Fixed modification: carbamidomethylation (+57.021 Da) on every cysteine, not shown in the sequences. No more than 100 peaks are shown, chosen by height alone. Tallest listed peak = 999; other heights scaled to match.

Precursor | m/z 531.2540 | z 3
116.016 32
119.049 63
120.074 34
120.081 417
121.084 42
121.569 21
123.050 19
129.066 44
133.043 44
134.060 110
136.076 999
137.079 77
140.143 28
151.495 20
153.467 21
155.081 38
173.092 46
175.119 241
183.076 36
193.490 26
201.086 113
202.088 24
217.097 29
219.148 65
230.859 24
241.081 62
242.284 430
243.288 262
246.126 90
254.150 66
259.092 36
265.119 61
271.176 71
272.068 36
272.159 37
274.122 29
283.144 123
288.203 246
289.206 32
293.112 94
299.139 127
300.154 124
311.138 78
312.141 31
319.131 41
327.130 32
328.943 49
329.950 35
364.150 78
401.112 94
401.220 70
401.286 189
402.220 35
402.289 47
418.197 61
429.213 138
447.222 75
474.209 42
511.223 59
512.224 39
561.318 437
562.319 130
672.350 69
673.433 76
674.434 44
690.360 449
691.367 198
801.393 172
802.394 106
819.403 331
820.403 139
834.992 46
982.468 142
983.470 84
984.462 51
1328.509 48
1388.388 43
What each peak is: 175.119 y1 +R, 288.203 y2 +L, 401.286 y3 +I, 561.318 y4 +C, 690.360 y5 +E, 819.403 y6 +E, 982.468 y7 +Y, 201.086 b2 +EA, 300.154 b3 +V, 447.222 b4 +F, 271.176 y2-NH3, 672.350 y5-H2O, 801.393 y6-H2O, 183.076 b2-H2O, 429.213 b4-H2O, 173.092 a2, 272.159 a3, 241.081 internal EE-H2O, 246.126 internal CI-CO, 259.092 internal EE, 265.119 internal YE-CO, 274.122 internal CI, 283.144 internal FY-CO, 293.112 internal YE, 311.138 internal FY, 120.081 imm(F), 133.043 imm(C(cam)), 136.076 imm(Y), 121.084 imm(F) isotope, 137.079 imm(Y) isotope, 202.088 b2 isotope, 289.206 y2 isotope, 312.141 internal FY isotope, 402.289 y3 isotope, 562.319 y4 isotope, 691.367 y5 isotope, 802.394 y6-H2O isotope, 820.403 y6 isotope, 983.470 y7 isotope
Candidate sequences:
1. EAVFYYEECILR: 99%
Molecular formula: C73H106N16O22S
Monoisotopic mass: 1590.7388 Da
Precursor mass error: +0.8 ppm
Explained intensity: 71%
Cleavages seen: 10 of 11
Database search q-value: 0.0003
Order not shown by the fragments: E1-A2

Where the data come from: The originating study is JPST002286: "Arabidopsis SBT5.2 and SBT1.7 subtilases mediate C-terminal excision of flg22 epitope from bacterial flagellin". Experimental condition: organism: Arabidopsis thaliana; strain: Columbia; material: native 2D gel piece of submerged culture medium; genotype: wild type; medium: B5 liquid medium with 1% sucrose; extract: in-gel Lys-C/trypsin digest. Digestion of the proteins employed trypsin. These are HCD spectra acquired on Q Exactive.